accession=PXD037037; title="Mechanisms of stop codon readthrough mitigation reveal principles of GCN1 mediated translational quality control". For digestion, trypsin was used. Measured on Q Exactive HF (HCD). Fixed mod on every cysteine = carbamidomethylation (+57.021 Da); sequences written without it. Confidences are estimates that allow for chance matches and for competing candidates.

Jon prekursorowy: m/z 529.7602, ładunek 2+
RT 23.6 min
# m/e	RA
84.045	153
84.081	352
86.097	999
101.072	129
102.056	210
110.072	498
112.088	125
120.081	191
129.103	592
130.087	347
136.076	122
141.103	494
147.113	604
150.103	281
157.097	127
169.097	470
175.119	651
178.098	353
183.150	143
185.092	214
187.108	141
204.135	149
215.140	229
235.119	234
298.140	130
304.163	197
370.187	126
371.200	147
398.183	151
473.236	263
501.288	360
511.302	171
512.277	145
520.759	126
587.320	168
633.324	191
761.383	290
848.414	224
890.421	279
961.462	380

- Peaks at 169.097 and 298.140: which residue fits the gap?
  Delta = 129.043; match: glutamate (E) (residue mass 129.043).

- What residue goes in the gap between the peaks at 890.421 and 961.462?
  A residue mass of 71.037, that of alanine (A), matches the observed gap of 71.041.

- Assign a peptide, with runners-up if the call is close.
  PAEQSIEER (confidence 99%)

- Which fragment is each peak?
  84.045 is imm E-H2O, 86.097 is imm L/I, 101.072 is imm Q, 102.056 is imm E, 112.088 is imm R-NH3, 141.103 is a2, 169.097 is b2, 175.119 is y1, 298.140 is b3, 304.163 is y2, 520.759 is precursor-H2O^2+, 633.324 is y5, 761.383 is y6, 890.421 is y7, 961.462 is y8

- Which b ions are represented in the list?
  b2 and b3.

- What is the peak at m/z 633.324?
  Ion: y5. m/z: 633.324. Corresponds to the last 5 residues (SIEER), charge 1+.

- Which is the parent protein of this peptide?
  U4/U6 small nuclear ribonucleoprotein Prp3 (prp-3, Q21486, Caenorhabditis elegans), residues 106 to 114.

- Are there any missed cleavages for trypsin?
  There are none.